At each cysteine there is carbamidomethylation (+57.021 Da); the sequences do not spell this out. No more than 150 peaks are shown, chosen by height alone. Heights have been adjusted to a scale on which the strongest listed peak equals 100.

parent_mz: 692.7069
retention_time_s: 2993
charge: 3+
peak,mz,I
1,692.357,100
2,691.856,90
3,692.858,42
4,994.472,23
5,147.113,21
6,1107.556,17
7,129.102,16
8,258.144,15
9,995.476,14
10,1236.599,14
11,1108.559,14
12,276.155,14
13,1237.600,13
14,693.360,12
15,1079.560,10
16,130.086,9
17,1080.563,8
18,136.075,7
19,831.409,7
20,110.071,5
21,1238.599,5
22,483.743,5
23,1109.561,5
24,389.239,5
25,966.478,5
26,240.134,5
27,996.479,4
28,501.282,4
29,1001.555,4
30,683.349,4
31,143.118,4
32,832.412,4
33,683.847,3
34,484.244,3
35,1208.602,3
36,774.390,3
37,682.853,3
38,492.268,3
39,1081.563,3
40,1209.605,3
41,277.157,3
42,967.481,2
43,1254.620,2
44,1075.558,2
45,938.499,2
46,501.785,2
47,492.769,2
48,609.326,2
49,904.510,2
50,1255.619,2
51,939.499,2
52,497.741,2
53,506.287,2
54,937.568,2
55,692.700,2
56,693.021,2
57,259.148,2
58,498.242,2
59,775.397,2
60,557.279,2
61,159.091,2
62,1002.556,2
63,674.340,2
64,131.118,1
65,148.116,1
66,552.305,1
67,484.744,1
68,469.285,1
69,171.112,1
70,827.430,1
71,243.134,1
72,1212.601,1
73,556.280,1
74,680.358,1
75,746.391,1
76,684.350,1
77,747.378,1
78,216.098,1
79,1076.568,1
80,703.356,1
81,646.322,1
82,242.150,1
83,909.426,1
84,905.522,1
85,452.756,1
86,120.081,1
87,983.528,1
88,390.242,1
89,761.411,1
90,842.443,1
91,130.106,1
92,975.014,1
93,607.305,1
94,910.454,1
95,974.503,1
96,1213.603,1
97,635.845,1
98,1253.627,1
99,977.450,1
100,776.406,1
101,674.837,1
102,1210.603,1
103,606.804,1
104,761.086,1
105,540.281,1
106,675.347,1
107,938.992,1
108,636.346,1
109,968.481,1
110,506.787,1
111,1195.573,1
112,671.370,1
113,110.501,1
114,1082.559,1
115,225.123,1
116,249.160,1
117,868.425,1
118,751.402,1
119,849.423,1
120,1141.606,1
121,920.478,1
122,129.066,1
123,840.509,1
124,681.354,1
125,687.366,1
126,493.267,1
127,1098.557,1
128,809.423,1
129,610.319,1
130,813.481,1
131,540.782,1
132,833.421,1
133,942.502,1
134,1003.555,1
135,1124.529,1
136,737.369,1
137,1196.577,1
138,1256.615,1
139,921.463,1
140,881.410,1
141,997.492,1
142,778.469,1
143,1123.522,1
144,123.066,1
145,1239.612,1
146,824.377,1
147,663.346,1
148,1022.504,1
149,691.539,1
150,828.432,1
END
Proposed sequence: KADFILSYHPPIFRPM(ox)K (confidence 90%)
Precursor error: -1.8 ppm; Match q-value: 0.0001; Observed mass: 2075.099 Da
Identified fragments:
| m/z | ion |
|---|---|
| 110.071 | H immonium |
| 120.081 | F immonium |
| 129.102 | y1-H2O |
| 130.086 | y1-NH3 |
| 130.106 | y1-H2O iso1 |
| 136.075 | Y immonium |
| 147.113 | y1 |
| 148.116 | y1 iso1 |
| 452.756 | y7 2+ |
| 469.285 | y8-CH4SO 2+ |
| 501.282 | y8 2+ |
| 501.785 | y8 2+ iso1 |
| 671.370 | b6-NH3 |
| 751.402 | y12 2+ |
| 840.509 | y7-CH4SO |
| 904.510 | y7 |
| 920.478 | b8-H2O |
| 921.463 | b8-NH3 |
| 938.499 | b8 |
| 939.499 | b8 iso1 |
| 974.503 | y16 2+ |
| 975.014 | y16 2+ iso1 |
| 1001.555 | y8 |
| 1002.556 | y8 iso1 |
| 1003.555 | y8 iso2 |
| 1075.558 | b9 |
| 1076.568 | b9 iso1 |

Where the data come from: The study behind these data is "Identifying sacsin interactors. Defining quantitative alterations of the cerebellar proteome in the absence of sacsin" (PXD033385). The study covers Homo sapiens and Mus musculus. Recorded for this sample: strain: C57BL/6; material: cerebellum; genotype: Sacs knockout; extract: whole tissue lysate (8 M urea); method: Orbitrap Exploris 480. Proteins were cut into peptides with trypsin. The technique used to fragment the peptides was HCD.